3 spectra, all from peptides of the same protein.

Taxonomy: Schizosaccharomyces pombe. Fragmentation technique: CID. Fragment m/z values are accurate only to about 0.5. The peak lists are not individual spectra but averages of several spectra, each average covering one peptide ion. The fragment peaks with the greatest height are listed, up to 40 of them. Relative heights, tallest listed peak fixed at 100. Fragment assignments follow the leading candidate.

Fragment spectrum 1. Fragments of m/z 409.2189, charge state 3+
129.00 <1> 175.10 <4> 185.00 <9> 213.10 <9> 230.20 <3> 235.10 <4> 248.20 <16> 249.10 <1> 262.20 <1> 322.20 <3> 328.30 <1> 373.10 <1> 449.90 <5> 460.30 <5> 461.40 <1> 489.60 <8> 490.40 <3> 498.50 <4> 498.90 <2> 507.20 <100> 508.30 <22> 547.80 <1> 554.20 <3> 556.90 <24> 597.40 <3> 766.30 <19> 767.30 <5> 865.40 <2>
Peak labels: y9++ = 507.20 | y10++ = 556.90 | b7 = 766.30 | y2 = 248.20 | b2 = 213.10 | a2 = 185.00 | b9++ = 489.60 | b7 M+1 = 767.30 | y8++ = 449.90 | y4 = 460.30 | y5 = 597.40 | y2-H2O = 230.20 | b3 = 328.30 | y4 M+1 = 461.40
Proposed sequence: IVDSTLHPDTK (prob. 99%)

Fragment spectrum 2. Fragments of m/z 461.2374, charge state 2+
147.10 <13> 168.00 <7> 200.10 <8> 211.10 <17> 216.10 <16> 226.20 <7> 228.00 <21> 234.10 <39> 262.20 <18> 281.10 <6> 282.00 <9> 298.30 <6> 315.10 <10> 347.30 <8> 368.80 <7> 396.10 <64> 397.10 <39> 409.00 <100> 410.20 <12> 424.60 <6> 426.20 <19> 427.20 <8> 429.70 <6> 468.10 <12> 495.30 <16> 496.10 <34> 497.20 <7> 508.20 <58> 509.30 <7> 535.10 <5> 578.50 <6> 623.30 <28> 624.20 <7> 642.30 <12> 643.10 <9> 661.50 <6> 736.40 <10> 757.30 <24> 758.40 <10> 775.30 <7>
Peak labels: b4-H2O = 396.10 | y4 = 508.20 | y5 = 623.30 | b7-H2O = 757.30 | y2 = 262.20 | b5-H2O = 495.30 | y1 = 147.10 | b6-H2O = 642.30 | y6 = 736.40 | b7-H2O M+1 = 758.40 | b3-NH3 = 282.00 | y4 M+1 = 509.30 | y6++ = 368.80 | b2-H2O = 168.00 | y5 M+1 = 624.20 | b3-H2O = 281.10
Proposed sequence: QGIDVFDK (prob. 99%)

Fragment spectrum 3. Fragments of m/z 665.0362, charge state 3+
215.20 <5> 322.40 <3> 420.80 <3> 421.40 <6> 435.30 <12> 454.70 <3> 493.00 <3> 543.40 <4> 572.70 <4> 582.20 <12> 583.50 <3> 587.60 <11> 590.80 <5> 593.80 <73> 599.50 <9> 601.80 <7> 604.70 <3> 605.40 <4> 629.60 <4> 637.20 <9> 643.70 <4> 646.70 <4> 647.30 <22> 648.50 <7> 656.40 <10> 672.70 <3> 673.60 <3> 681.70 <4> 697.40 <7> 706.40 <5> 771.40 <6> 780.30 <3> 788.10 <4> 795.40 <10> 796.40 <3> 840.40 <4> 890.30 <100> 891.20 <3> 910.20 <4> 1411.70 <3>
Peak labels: y17++ = 890.30 | y12++ = 647.30 | y3 = 435.30 | y4 = 582.20 | y6 = 795.40 | b8 = 771.40 | b15++ = 706.40 | b13-H2O++ = 590.80 | b2 = 215.20 | b12++ = 543.40 | b18++ = 910.20 | b9-H2O++ = 420.80 | b16++ = 780.30 | y6 M+1 = 796.40 | b15 = 1411.70 | b6-H2O = 583.50 | y2 = 322.40
Proposed sequence: LTPFAAVASAGVLNVFLM(+15.99)R (prob. 99%)

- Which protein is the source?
  Sideroflexin fsf1 (fsf1, O13793).

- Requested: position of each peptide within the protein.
  IVDSTLHPDTK (67-77), LTPFAAVASAGVLNVFLMR (179-197), QGIDVFDK (203-210).

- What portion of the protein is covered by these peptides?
  Out of 322 residues, 38; that is 12%.